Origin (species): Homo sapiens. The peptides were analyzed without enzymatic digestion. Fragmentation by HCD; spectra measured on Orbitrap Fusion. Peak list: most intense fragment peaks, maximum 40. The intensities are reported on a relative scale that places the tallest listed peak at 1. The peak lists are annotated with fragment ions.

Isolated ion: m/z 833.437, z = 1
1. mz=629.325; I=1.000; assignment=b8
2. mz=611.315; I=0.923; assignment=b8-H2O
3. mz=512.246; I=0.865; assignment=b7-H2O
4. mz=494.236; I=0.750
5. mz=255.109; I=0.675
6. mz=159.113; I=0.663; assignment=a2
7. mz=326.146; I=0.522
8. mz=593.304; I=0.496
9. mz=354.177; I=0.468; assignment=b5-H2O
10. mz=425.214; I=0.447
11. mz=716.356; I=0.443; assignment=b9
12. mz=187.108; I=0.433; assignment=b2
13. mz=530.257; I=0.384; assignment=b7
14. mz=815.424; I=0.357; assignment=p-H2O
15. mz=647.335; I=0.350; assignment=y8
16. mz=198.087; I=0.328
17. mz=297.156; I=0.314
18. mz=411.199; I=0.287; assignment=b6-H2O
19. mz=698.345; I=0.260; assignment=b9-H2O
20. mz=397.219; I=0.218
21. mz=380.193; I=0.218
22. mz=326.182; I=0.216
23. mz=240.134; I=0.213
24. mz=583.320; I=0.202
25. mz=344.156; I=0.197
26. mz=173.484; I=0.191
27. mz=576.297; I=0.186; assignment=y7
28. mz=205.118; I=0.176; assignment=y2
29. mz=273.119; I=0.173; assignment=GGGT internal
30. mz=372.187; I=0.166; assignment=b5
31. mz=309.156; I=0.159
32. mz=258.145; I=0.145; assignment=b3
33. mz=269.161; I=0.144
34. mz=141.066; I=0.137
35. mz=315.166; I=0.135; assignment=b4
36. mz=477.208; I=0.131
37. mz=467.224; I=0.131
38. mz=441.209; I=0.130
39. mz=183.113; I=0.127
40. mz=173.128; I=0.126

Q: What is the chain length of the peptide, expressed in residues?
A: 10 residues.

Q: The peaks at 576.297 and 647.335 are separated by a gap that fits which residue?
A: A residue mass of 71.037, that of alanine (A), matches the observed gap of 71.038.

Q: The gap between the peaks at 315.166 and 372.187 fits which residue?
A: A gap of 57.021 fits glycine (G), residue mass 57.021.

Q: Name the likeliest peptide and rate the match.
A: SVAGGGTVSV, probability 99%